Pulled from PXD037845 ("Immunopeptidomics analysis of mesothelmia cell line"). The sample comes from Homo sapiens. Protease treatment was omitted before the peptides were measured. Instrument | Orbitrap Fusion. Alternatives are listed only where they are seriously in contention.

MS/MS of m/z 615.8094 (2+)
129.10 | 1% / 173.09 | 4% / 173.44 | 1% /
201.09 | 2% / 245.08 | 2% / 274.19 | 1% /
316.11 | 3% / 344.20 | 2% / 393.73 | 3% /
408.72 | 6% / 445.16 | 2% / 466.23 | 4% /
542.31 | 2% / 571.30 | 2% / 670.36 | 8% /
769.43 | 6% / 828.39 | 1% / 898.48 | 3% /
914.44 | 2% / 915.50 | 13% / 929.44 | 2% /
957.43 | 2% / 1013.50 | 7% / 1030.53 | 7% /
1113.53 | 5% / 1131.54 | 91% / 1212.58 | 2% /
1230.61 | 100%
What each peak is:
mz,ion
274.19,y2 +RV
344.20,y5^2+ +QRE
393.73,y6^2+ +V
915.50,y7 +E
1030.53,y8 +D
201.09,b2 +AE
316.11,b3 +D
445.16,b4 +E
828.39,b7 +VQR
957.43,b8 +E
1113.53,b9 +R
542.31,y4-NH3
670.36,y5-NH3
769.43,y6-NH3
898.48,y7-NH3
1013.50,y8-NH3
173.09,a2
929.44,a8
1230.61,p
Peptide candidates:
#1 AEDEVQRERV (prob. 99%)
Mods: none
Theoretical neutral mass: 1229.6000 Da
Precursor mass error: +3.4 ppm
Bonds covered: 7 of 9
Residues whose order the peaks leave open: A1-E2, Q6-R7